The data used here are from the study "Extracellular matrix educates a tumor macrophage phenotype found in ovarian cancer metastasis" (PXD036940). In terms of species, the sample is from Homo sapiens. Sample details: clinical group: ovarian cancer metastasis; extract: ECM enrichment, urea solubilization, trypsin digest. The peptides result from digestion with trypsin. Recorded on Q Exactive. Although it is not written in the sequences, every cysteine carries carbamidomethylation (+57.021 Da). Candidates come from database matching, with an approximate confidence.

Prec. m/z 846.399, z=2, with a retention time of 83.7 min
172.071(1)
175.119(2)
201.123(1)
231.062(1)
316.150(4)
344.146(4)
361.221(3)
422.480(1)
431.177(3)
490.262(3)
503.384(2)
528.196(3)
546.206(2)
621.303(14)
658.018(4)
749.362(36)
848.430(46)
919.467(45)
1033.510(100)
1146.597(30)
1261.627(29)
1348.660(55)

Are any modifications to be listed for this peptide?
No, none to report.

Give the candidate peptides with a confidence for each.
DDLSDLNAVQMESVR, confident, 99%

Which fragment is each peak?
y1 175.119
int. LS 201.123
b2 231.062
a3 316.150
b3 344.146
y3 361.221
b4 431.177
y4 490.262
b5-H2O 528.196
b5 546.206
y5 621.303
y6 749.362
y7 848.430
y8 919.467
y9 1033.510
y10 1146.597
y11 1261.627
y12 1348.660

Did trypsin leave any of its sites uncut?
No missed sites.

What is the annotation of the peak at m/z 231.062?
The ion observed at m/z 231.062 is b2. It represents the first 2 residues (DD), charge 1+.